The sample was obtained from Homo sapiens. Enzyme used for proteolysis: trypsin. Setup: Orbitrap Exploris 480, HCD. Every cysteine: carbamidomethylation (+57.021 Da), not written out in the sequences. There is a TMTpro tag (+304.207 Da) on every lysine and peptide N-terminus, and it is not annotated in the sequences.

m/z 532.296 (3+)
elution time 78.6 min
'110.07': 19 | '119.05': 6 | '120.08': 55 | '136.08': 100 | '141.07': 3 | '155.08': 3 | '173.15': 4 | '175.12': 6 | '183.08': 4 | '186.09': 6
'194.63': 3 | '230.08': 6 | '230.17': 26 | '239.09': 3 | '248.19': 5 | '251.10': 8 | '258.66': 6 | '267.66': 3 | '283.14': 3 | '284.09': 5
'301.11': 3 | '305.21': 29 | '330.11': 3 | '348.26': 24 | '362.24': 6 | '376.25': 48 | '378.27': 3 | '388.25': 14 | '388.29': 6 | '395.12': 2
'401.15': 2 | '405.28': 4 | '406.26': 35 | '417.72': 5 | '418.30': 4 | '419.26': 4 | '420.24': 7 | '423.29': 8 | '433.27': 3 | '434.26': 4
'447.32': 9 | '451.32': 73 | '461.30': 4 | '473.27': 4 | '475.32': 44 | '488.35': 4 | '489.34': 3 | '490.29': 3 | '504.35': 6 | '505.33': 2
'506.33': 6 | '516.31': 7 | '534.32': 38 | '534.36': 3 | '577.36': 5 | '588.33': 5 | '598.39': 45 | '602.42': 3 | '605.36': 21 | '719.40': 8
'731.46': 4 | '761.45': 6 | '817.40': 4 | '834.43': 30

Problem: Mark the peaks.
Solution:
y1 +K: 451.32
y2 +F: 598.39
y3 +Y: 761.45
b1 +T: 406.26
b2 +Q: 534.32
b3 +A: 605.36
b4 +N: 719.40
b5 +D: 834.43
b2-H2O: 516.31
b3-NH3: 588.33
b5-NH3: 817.40
a1: 378.27
a2: 506.33
a3: 577.36
int AN: 186.09
int ND: 230.08
int AND: 301.11
immonium F: 120.08
immonium Y: 136.08
tag ion: 305.21

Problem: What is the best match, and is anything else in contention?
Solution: TQANDYFK (very strong, 99%)